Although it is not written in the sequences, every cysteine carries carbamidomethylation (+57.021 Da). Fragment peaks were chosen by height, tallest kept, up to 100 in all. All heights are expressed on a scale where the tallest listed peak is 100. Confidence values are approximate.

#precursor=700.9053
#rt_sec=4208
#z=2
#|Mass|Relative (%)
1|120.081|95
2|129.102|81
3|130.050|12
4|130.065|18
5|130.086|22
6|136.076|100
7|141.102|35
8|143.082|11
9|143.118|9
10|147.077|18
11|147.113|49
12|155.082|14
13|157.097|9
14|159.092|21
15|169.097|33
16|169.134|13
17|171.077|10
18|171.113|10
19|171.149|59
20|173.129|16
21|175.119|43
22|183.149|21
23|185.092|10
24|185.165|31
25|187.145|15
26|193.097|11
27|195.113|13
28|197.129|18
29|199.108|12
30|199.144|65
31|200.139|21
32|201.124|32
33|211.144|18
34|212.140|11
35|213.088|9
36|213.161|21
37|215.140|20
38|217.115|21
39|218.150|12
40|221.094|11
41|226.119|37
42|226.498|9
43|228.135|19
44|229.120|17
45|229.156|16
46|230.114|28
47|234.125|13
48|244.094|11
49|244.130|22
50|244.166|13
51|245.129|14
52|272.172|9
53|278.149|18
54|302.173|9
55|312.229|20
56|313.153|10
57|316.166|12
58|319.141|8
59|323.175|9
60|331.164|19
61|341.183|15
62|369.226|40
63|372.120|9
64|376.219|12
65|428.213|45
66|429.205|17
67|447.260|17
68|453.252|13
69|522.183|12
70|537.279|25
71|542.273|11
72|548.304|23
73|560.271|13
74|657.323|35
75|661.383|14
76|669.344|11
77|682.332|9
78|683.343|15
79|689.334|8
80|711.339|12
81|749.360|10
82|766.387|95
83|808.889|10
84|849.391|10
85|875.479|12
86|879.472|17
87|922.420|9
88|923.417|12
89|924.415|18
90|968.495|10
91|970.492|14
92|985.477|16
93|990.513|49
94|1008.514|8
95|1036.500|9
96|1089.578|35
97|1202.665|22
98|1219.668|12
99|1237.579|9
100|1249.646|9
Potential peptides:
- VVIVDDVITAGTAK: confident, 99%
Share of listed intensity explained: 29%
Stretches of unproven order: D6-V7, G11-T12
Interpreted peaks:
  129.102 y1-H2O
  130.086 y1-NH3
  147.113 y1
  171.149 a2
  199.144 b2
  200.139 y2-H2O
  201.124 y2-NH3
  218.150 y2
  230.114 internal TAG
  302.173 y3-NH3
  312.229 b3
  331.164 internal TAGT
  376.219 y4
  447.260 y5
  548.304 y6
  661.383 y7
  875.479 y9
  990.513 y10
  1089.578 y11
  1202.665 y12

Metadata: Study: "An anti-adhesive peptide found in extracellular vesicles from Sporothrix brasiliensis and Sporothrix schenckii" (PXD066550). Derived from Sporothrix sp. Protein cleavage by trypsin. How were the spectra acquired? On Orbitrap Exploris 480, using HCD.